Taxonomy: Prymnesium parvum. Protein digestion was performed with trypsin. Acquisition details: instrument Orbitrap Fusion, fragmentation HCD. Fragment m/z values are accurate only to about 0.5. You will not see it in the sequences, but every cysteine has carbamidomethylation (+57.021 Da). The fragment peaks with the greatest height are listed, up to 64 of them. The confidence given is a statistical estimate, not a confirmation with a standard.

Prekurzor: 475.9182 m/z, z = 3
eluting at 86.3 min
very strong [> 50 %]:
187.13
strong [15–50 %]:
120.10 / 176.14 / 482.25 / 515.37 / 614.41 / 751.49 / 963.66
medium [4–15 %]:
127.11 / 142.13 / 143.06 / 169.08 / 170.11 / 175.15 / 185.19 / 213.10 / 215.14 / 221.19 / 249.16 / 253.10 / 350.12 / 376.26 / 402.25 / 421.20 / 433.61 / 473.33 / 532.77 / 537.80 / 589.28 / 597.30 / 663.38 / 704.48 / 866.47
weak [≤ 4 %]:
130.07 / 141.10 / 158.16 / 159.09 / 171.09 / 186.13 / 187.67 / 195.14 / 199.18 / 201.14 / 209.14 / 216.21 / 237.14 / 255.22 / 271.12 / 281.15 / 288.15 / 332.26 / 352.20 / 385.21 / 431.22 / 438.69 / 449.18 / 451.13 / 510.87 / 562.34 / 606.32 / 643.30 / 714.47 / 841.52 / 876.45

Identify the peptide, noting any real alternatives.
1. DVFTPDHVLNLR - confident, 99%

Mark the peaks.
175.15 y1, 402.25 y3, 515.37 y4, 614.41 y5, 751.49 y6, 376.26 y6 2+, 866.47 y7, 963.66 y8, 482.25 y8 2+, 532.77 y9 2+, 215.14 b2, 158.16 y1-NH3, 385.21 y3-NH3, 187.13 a2, 120.10 imm(F)